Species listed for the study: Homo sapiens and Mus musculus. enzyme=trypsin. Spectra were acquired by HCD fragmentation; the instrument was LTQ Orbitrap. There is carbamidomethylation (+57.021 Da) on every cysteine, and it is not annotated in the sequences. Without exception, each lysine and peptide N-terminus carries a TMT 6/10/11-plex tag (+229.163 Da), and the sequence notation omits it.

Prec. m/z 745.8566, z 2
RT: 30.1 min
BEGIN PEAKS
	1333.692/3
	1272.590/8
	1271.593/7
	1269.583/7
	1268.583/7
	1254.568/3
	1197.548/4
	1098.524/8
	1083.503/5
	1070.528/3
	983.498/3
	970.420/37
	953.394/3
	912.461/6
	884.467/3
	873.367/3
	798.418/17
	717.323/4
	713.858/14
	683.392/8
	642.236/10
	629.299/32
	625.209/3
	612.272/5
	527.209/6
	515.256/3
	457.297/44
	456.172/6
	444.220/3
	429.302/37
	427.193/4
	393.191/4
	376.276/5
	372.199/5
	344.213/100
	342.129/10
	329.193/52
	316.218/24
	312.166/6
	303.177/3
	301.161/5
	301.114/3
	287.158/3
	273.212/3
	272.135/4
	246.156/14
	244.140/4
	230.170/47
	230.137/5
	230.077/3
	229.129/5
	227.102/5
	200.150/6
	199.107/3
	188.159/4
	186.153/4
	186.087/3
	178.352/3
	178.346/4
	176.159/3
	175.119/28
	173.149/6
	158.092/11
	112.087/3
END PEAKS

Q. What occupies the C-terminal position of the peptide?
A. R (arginine).

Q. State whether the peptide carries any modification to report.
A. Yes, specifically oxidation on M9.

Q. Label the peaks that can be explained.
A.
- 112.087: R-NH3 immonium
- 158.092: y1-NH3
- 175.119: y1
- 186.087: internal-NA
- 199.107: internal-PE-CO
- 227.102: internal-PE
- 229.129: y2-NH3
- 230.077: internal-DN
- 230.170: intact tag
- 246.156: y2
- 301.114: internal-DNA
- 316.218: a1
- 329.193: y3-CH4SO
- 342.129: internal-PED
- 344.213: b1
- 393.191: y3
- 429.302: a2
- 444.220: y4-CH4SO
- 456.172: internal-PEDN
- 457.297: b2
- 515.256: y5-CH4SO
- 527.209: internal-PEDNA
- 629.299: y6-CH4SO
- 642.236: internal-PEDNAD
- 683.392: b4
- 713.858: precursor-CH4SO^2
- 798.418: b5
- 873.367: y8-CH4SO
- 884.467: a6
- 912.461: b6
- 970.420: y9-CH4SO
- 983.498: b7
- 1070.528: a8
- 1083.503: y10-CH4SO
- 1098.524: b8

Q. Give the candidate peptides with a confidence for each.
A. NIPEDNADM[+15.9949]AR
Assignment confidence: 99%
Next best: n/a

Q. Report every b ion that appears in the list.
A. b1, b2, b4, b5, b6, b7 and b8.

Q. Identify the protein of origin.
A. Bifunctional purine biosynthesis protein ATIC (ATIC, P31939, Homo sapiens), residues 80 to 90.

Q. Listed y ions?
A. y1, y2 and y3.